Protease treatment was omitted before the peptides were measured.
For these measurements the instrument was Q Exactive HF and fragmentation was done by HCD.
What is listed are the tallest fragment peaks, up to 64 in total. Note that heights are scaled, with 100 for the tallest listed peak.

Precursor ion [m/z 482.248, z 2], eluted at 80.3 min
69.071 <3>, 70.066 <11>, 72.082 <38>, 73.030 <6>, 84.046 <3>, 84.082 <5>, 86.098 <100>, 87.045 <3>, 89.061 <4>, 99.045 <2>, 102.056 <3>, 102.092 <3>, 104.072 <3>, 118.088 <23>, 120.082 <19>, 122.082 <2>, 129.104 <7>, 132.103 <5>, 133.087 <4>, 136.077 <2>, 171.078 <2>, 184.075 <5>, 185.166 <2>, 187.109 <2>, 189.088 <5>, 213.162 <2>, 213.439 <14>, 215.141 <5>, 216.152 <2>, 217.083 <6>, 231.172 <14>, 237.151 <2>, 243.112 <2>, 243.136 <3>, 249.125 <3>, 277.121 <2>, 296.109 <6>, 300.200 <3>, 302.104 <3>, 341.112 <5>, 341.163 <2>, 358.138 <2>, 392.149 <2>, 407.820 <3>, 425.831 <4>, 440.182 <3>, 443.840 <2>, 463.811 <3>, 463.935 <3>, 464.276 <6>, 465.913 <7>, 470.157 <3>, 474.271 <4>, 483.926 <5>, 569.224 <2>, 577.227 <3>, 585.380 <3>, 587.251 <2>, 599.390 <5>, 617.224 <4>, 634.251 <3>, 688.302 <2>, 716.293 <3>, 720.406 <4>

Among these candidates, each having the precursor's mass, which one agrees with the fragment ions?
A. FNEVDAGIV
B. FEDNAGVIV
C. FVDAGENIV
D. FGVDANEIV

(B)

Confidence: near certain
Fragment annotation:
ion	m/z
imm(L/I)	86.098
imm(V)	72.082
y1	118.088
imm(F)	120.082
y2	231.172
b6-NH3	617.224
imm(E-H2O)	84.046
b6	634.251
b7-NH3	716.293
imm(E)	102.056
a2	249.125
b5	577.227
DNAG internal	358.138
b2	277.121
b3	392.149
y2-H2O	213.162
NAG internal	243.112